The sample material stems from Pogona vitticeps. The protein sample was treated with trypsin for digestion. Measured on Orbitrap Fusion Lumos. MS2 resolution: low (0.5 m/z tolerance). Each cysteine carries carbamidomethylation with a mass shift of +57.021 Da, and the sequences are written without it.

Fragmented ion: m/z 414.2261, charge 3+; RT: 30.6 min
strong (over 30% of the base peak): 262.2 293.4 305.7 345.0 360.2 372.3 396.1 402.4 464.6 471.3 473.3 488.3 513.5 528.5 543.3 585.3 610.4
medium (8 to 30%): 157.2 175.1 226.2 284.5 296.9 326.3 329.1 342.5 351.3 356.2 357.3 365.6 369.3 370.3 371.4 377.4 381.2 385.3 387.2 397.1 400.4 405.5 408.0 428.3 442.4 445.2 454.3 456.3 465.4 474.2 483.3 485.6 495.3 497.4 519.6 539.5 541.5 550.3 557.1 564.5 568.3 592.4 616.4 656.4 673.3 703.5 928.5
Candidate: IAKEVDPQGQR
Probability correct: 99%
Could also be: none found
Chemical formula: C52H89N17O18
Calculated monoisotopic mass: 1239.6571 Da
Precursor error: -0.5 ppm
Matched intensity: 33%
Cleavages seen: 7 of 10
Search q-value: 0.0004
Protein: dynamin GTPase (DNM1, A0ABM5F724)
Order not shown by the fragments: A2-K3, V5-D6, G9-Q10
Peak assignments: 175.1 = y1; 360.2 = y3; 488.3 = y4; 585.3 = y5; 293.4 = y5²⁺; 400.4 = y7²⁺; 928.5 = y8; 464.6 = y8²⁺; 564.5 = y10²⁺; 442.4 = b4; 656.4 = b6; 377.4 = b7²⁺; 471.3 = y4-NH3; 568.3 = y5-NH3; 262.2 = b5-H2O²⁺